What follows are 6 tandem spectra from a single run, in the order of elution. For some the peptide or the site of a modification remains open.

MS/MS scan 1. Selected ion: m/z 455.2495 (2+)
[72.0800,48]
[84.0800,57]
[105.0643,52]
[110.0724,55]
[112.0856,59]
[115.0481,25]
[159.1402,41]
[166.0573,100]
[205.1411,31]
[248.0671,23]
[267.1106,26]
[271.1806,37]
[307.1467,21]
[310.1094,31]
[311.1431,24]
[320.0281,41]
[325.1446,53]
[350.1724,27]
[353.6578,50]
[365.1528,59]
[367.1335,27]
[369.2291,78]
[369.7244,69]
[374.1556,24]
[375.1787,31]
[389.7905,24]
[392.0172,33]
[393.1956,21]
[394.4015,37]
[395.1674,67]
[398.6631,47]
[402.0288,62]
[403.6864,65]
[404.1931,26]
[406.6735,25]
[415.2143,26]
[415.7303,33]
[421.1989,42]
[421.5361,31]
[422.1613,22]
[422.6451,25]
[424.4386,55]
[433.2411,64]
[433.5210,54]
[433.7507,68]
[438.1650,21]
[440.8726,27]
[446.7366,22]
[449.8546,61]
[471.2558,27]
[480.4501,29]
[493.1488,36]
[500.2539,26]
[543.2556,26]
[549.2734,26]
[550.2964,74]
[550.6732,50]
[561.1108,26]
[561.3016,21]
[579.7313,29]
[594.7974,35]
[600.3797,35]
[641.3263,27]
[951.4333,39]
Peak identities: none made
Possible sequences: no peptide assigned
Observed mass: 908.484 Da

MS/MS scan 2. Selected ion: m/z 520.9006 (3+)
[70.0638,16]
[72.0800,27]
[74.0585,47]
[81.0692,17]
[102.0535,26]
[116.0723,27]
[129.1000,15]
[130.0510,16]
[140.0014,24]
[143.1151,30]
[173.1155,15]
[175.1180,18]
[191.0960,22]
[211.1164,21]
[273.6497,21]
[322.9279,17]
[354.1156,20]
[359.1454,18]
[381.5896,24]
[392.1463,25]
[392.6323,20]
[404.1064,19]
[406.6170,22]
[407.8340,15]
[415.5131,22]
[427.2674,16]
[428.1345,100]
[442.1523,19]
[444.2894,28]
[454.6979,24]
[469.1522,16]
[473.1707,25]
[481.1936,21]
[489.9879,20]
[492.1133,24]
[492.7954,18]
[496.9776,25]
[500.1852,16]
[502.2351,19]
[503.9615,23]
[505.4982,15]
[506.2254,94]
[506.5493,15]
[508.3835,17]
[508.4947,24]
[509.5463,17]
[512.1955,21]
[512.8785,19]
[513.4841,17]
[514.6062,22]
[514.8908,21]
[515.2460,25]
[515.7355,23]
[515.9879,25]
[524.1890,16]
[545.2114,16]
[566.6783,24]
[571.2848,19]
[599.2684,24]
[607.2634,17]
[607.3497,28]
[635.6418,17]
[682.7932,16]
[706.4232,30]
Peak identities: [(175.12, "y1"), (173.12, "y3²⁺"), (444.29, "y4"), (607.35, "y5"), (706.42, "y6"), (428.13, "b7²⁺"), (427.27, "y4-NH3"), (469.15, "b8-NH3²⁺"), (74.06, "a1"), (514.89, "parent-H2O³⁺"), (72.08, "imm. V")]
Possible sequences:
* TGENHYDVYVVAR + a potassium ion in place of a proton (+37.956 Da) (site open) (low)
Observed mass: 1559.680 Da

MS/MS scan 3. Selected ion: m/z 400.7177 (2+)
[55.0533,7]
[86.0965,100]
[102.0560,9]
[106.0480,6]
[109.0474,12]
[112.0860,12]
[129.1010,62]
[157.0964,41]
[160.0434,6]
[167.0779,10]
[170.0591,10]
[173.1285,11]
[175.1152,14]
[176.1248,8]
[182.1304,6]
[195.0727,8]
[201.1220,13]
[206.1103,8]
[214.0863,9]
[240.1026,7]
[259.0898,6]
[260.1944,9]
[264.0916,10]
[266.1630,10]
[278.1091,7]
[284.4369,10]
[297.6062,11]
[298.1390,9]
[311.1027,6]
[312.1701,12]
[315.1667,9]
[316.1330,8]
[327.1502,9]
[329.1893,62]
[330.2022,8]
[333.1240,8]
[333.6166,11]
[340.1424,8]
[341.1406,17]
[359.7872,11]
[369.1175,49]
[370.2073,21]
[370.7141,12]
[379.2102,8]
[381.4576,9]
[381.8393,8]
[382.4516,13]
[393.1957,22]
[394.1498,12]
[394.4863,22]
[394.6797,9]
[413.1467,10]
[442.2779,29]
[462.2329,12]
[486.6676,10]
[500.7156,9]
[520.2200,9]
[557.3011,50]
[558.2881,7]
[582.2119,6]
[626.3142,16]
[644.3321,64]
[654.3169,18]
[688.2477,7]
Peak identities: [(175.12, "y1"), (329.19, "y3"), (442.28, "y4"), (557.30, "y5"), (644.33, "y6"), (157.10, "b1"), (626.31, "b6"), (312.17, "y3-NH3"), (341.14, "b3-H2O"), (129.10, "a1"), (86.10, "imm. L/I"), (112.09, "imm. R-NH3")]
Possible sequences:
* [Carbamyl]-LSDLPGR (high)
Formula: C33H57N11O12 | Protein: 4Fe-4S dicluster domain-containing protein (hdrD, I3R150) | Observed mass: 799.421 Da

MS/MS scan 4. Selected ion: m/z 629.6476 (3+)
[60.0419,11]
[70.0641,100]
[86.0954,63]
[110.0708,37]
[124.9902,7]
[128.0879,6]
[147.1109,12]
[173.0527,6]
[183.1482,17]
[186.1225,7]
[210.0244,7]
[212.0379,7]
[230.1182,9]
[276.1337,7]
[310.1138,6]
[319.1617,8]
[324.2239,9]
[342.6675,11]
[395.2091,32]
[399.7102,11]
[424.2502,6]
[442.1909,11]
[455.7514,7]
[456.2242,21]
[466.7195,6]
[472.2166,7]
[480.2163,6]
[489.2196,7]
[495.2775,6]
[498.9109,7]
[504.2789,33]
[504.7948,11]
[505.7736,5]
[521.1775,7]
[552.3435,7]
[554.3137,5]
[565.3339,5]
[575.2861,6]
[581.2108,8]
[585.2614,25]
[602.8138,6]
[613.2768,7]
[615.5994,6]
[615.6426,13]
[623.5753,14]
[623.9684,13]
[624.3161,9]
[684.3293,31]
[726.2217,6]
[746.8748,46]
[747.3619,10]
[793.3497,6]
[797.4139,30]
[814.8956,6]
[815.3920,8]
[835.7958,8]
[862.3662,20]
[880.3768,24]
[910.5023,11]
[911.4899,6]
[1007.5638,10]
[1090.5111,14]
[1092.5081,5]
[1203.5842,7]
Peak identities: [(147.11, "y1"), (319.16, "y3"), (456.22, "y4"), (585.26, "y5"), (684.33, "y6"), (342.67, "y6²⁺"), (797.41, "y7"), (910.50, "y8"), (455.75, "y8²⁺"), (1007.56, "y9"), (504.28, "y9²⁺"), (746.87, "y14²⁺"), (815.39, "y15²⁺"), (395.21, "b3"), (793.35, "b7"), (880.38, "b8"), (489.22, "b9²⁺"), (1090.51, "b10"), (1203.58, "b11"), (495.28, "y9-H2O²⁺"), (862.37, "b8-H2O"), (480.22, "b9-H2O²⁺"), (623.97, "parent-NH3³⁺"), (310.11, "int(HGD)"), (70.06, "imm. P"), (86.10, "imm. L/I"), (110.07, "imm. H")]
Possible sequences:
* [Carbamyl]-TLHPEDGSPIIVEHGDK (moderate)
Observed mass: 1885.921 Da

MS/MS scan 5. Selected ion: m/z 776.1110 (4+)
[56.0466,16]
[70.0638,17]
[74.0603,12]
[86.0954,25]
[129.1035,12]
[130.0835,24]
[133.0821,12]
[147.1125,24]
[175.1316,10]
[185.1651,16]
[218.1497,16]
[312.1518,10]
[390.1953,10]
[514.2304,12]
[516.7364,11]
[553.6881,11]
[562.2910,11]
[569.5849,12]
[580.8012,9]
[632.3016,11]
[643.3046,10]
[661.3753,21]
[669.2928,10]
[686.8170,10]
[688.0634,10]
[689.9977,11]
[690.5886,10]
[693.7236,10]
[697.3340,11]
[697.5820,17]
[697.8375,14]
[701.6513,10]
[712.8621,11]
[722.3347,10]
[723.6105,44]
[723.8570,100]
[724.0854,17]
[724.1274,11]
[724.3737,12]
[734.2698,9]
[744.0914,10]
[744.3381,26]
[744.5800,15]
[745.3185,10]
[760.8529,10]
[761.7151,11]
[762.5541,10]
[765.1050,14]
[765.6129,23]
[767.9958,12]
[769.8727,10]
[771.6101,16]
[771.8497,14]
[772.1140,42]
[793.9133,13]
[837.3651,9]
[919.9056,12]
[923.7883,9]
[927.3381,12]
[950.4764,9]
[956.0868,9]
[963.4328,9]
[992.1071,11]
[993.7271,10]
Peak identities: none made
Possible sequences: unidentified
Observed mass: 3100.415 Da

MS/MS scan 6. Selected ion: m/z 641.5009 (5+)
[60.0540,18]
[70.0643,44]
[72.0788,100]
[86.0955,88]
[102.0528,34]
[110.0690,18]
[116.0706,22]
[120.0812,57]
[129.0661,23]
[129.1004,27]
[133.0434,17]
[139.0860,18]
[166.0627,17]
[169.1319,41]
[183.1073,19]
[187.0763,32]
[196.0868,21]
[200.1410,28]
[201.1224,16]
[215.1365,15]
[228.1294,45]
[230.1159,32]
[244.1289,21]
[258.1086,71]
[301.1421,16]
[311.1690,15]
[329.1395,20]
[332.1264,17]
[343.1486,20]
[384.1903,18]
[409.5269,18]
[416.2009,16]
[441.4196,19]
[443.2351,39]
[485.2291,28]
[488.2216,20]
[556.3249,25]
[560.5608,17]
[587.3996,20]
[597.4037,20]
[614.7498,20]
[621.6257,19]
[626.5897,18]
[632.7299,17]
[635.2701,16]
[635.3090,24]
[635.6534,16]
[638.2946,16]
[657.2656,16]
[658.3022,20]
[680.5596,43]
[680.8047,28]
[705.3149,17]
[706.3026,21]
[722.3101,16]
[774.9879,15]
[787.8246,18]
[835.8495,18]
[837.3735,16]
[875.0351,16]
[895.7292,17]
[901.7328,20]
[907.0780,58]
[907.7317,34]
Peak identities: [(443.24, "y5"), (556.32, "y6"), (774.99, "y22³⁺"), (907.08, "y26³⁺"), (129.07, "b2"), (258.11, "b3"), (329.14, "b4"), (485.23, "b6"), (230.12, "a3"), (70.06, "imm. P"), (72.08, "imm. V"), (86.10, "imm. L/I"), (110.07, "imm. H"), (120.08, "imm. F")]
Possible sequences:
* AGEAGVPVTVHAEDAELFDESAIEGDLGGPGR + a potassium ion in place of a proton (+37.956 Da) (site open) (very low)
Observed mass: 3202.468 Da

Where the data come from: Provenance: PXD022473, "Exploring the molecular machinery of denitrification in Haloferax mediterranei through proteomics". The sample under study is from Haloferax mediterranei ATCC 33500. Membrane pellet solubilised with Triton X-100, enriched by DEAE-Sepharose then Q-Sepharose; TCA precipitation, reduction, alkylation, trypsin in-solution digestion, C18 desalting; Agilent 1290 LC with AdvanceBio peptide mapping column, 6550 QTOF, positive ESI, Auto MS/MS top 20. Recorded for this sample: strain: R-4 (ATCC 33500); material: membrane fraction (detergent micelles); genotype: wild type; treatment: anaerobic with 50 mM nitrate (denitrifying); time: 6 days anaerobic incubation; medium: 20% salt water with 0.5% yeast extract; extract: Triton X-100 solubilised membrane proteins; method: reversed-phase peptide LC, positive ESI QTOF, Auto MS/MS. The protease here was trypsin. Spectra were acquired by CID fragmentation.